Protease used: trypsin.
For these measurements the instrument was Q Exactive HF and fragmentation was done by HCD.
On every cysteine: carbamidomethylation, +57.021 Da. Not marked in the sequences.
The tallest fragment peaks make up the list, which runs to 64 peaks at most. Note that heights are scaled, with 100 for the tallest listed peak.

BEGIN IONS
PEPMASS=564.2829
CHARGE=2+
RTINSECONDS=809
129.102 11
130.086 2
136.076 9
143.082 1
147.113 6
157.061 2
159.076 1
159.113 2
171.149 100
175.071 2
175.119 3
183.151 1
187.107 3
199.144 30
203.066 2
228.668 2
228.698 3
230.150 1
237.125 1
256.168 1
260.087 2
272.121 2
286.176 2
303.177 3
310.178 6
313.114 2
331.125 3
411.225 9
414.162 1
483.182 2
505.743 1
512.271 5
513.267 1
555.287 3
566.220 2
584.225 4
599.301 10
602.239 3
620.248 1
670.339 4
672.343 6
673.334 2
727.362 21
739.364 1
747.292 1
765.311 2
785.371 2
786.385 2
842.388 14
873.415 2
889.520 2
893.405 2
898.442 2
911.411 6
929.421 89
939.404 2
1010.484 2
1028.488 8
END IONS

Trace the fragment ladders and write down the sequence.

The neutral mass of the precursor (m/z 564.2829, 2+) is 1126.551 Da.

The y ladder begins at 19.018 (water plus a proton) and is read from the C-terminus:
y1 147.113: +128.095 = K
y2 310.178: +163.065 = Y
y3 411.225: +101.047 = T
y4 512.271: +101.046 = T
y5 599.301: +87.030 = S
y6 670.339: +71.038 = A
y7 727.362: +57.023 = G
y8 842.388: +115.026 = D
y9 929.421: +87.033 = S
y10 1028.488: +99.067 = V
From: last y ion; to: whole peptide (MH+); difference: 99.07 = V

Beginning at a proton (1.007), read the b ions from the N-terminus:
b2 199.144: +198.137 = maybe V + V
b3 286.176: +87.032 = S

Sequence matched: VVSDGASTTYK (theoretical mass 1126.551 Da).

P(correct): 99%
Annotation:
147.113,y1
310.178,y2
411.225,y3
512.271,y4
599.301,y5
670.339,y6
727.362,y7
842.388,y8
929.421,y9
1028.488,y10
199.144,b2
286.176,b3
129.102,y1-18
130.086,y1-17
911.411,y9-18
1010.484,y10-18
505.743,y10-18^2
171.149,a2
159.076,internal AS
159.113,internal VS-28
175.071,internal SD-28
187.107,internal VS
203.066,internal SD
260.087,internal SDG
331.125,internal SDGA
136.076,imm(Y)